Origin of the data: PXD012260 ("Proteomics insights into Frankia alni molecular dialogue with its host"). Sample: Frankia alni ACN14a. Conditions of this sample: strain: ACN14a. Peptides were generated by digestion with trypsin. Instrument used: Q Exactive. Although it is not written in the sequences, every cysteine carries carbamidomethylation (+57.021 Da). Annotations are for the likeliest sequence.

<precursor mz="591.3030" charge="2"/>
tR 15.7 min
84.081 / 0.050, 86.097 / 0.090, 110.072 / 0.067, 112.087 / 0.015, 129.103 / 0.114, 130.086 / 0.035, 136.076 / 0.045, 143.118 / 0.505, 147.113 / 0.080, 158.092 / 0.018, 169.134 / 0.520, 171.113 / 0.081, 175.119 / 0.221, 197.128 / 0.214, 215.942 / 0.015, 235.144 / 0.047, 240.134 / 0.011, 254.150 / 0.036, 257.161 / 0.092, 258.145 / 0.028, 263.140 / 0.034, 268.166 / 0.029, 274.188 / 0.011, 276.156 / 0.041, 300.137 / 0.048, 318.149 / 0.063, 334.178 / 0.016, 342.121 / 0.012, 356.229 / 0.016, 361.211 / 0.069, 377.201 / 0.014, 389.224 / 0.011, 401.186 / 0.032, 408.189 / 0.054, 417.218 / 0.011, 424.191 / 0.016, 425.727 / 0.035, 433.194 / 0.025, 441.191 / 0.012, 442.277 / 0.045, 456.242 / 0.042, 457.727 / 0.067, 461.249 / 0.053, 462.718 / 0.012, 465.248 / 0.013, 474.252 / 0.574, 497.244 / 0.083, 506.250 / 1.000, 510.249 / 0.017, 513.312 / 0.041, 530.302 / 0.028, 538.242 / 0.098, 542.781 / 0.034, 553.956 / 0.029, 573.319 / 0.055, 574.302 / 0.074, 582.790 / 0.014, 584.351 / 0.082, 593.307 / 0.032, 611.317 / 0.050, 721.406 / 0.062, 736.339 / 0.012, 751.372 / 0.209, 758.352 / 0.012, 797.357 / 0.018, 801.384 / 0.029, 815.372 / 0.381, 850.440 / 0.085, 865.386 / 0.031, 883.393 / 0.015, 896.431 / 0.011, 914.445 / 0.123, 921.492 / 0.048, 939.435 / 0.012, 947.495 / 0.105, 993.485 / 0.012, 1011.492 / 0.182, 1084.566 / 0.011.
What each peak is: 147.113 y1 | 276.156 y2 | 377.201 y3 | 474.252 y4 | 611.317 y5 | 758.352 y6 | 815.372 y7 | 408.189 y7²⁺ | 914.445 y8 | 457.727 y8²⁺ | 1011.492 y9 | 506.250 y9²⁺ | 171.113 b2 | 268.166 b3 | 129.103 y1-H2O | 130.086 y1-NH3 | 258.145 y2-H2O | 456.242 y4-H2O | 593.307 y5-H2O | 751.372 y7-CH4SO | 797.357 y7-H2O | 850.440 y8-CH4SO | 896.431 y8-H2O | 425.727 y8-CH4SO²⁺ | 947.495 y9-CH4SO | 993.485 y9-H2O | 497.244 y9-H2O²⁺ | 143.118 a2 | 582.790 prec-NH3²⁺ | 169.134 internal PV-CO | 197.128 internal PV | 254.150 internal PVG | 342.121 internal GM[+15.9949]H | 401.186 internal PVGM[+15.9949] | 441.191 internal VGM[+15.9949]H | 538.242 internal PVGM[+15.9949]H | 84.081 imm K-NH3 | 86.097 imm L/I | 110.072 imm H
Top candidate: GIPVGM[+15.9949]HPTEK
How sure: almost certain, 99%
Modifications: oxidation on M6; Molecular formula: C51H84N14O16S; Theoretical neutral mass: 1180.5910 Da; Matched intensity: 78%; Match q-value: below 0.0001; Protein match: DNA gyrase subunit B (gyrB, Q0RUP2); Observed mass: 1180.591 Da; Order taken from the database: G1-I2